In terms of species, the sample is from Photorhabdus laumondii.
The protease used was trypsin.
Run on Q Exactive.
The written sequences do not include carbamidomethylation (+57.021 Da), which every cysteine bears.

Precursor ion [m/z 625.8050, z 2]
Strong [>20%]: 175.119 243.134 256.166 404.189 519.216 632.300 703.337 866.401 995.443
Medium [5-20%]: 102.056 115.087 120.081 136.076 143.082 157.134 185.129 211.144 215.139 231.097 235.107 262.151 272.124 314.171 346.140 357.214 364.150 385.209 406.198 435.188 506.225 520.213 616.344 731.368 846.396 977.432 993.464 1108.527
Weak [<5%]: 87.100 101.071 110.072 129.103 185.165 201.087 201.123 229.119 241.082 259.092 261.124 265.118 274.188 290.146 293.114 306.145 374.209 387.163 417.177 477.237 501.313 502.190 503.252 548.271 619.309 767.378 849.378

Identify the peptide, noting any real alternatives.
AAIEYAIDNDR
Confidence: confident

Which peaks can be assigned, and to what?
Imm-E 102.056 | a2 115.087 | Imm-Y 136.076 | b2 143.082 | internal AI-CO 157.134 | y1 175.119 | internal AI 185.129 | internal ID-CO 201.123 | internal IE-CO 215.139 | internal ID 229.119 | internal YA 235.107 | internal IE 243.134 | b3 256.166 | internal EY-CO 265.118 | y2 290.146 | internal EY 293.114 | internal AIE 314.171 | internal EYA-H2O 346.140 | a4 357.214 | internal EYA 364.150 | b4 385.209 | y3-NH3 387.163 | y3 404.189 | internal IEY 406.198 | internal AIEY 477.237 | y4-NH3 502.190 | y4 519.216 | y4+i 520.213 | b5 548.271 | b6 619.309 | y5 632.300 | y6 703.337 | y7-NH3 849.378 | y7 866.401 | y8-H2O 977.432 | y8 995.443 | y9 1108.527

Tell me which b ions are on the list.
b2, b3, b4, b5 and b6.

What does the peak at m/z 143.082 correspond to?
The ion at m/z 143.082 is b2, corresponding to the first 2 residues (AA), charge 1+.